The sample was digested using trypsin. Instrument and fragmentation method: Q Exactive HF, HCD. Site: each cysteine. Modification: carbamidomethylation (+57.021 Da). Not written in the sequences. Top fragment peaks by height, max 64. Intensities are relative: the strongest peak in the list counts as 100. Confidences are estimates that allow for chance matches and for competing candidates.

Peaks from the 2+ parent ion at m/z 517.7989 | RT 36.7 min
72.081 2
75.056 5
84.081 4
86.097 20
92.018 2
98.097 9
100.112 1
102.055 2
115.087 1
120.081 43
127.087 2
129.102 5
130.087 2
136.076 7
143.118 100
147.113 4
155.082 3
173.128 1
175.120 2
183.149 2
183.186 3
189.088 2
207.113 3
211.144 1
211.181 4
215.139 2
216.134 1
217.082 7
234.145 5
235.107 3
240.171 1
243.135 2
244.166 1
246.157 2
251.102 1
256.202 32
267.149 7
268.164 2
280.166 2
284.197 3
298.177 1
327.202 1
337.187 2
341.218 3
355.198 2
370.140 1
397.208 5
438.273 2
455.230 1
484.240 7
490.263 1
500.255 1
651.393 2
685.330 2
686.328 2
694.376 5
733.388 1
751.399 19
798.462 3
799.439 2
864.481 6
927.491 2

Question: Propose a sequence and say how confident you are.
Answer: GLLEPPSPPK (very likely)

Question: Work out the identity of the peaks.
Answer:
| m/z | ion |
|---|---|
| 143.12 | a2 |
| 256.20 | a3 |
| 86.10 | L/I immonium |
| 751.40 | y7 |
| 864.48 | y8 |
| 694.38 | b7 |
| 129.10 | y1-H2O |
| 147.11 | y1 |
| 84.08 | K-NH3 immonium |
| 341.22 | y3 |
| 284.20 | b3 |
| 215.14 | int LE-CO |
| 102.06 | E immonium |
| 243.14 | int LE |
| 130.09 | y1-NH3 |
| 733.39 | y7-H2O |
| 244.17 | y2 |

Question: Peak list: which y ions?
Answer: y1, y2, y3, y7 and y8.

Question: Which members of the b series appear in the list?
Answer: b3 and b7.